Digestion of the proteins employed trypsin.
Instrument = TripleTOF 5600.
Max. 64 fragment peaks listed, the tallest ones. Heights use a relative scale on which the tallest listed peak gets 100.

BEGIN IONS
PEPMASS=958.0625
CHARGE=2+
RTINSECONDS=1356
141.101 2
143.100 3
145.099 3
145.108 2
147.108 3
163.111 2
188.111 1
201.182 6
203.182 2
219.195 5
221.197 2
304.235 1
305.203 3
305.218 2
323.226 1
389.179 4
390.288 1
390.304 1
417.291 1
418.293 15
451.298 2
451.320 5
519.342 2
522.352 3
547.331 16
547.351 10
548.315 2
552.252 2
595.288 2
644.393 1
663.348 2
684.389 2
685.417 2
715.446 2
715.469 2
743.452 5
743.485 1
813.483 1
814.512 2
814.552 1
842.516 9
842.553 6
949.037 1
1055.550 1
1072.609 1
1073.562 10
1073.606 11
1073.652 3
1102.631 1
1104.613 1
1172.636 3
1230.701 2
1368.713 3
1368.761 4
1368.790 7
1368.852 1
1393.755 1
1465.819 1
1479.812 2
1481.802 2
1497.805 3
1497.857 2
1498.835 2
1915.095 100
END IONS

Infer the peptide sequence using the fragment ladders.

At charge 2+, a precursor m/z of 958.0625 gives a neutral mass of 1914.110 Da.

Start at 19.018 (water plus a proton) and follow the y series from the C-terminus:
y1 451.320: +432.302 = K(+304.21)
y2 522.352: +71.032 = A
y3 685.417: +163.065 = Y
y4 813.483: +128.066 = Q
y6 1073.606: +260.123 = perhaps L/I + M(+15.99), or P + Y (order unknown)
y? 1368.790: +295.184 = residues not identified by this step
Mass difference, last y ion to MH+: 546.33 = perhaps E + L/I, after taking off the terminal +304.21 (order unknown)

b series, N-terminal end first, starting from the mass of a proton (1.007):
b1 418.293: +417.286 = L/I with the terminal +304.21
b2 547.331: +129.038 = E
b3 644.393: +97.062 = P
b4 743.452: +99.059 = V
b5 842.516: +99.064 = V
b7 1102.631: +260.115 = perhaps L/I + M(+15.99), or P + Y (order unknown)
b8 1230.701: +128.070 = Q
b9 1393.755: +163.054 = Y
Gap from the last b ion to MH+ - H2O: 503.35 = perhaps A + K(+304.21) (order unknown)

These singly charged ions give only part of the sequence: [iTRAQ8plex]-LEPVV<260.115>QYAK[iTRAQ8plex]. L = Leu or Ile.

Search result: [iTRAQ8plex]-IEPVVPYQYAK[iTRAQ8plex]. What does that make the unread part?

PY weighs 260.116, for the gap of 260.115.
The whole peptide comes to 1914.108 Da, against 1914.110 measured.

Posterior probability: 0.99
Annotated peaks:
ion	m/z
y1	451.320
y2	522.352
y3	685.417
y4	813.483
y6	1073.606
y7	1172.636
y9	1368.790
y10	1497.805
b1	418.293
b2	547.331
b3	644.393
b4	743.452
b5	842.516
b7	1102.631
b8	1230.701
b9	1393.755
y10-H2O	1479.812
a1	390.304
a2	519.342
precursor-H2O²⁺	949.037
precursor	1915.095
internal-PYQ	389.179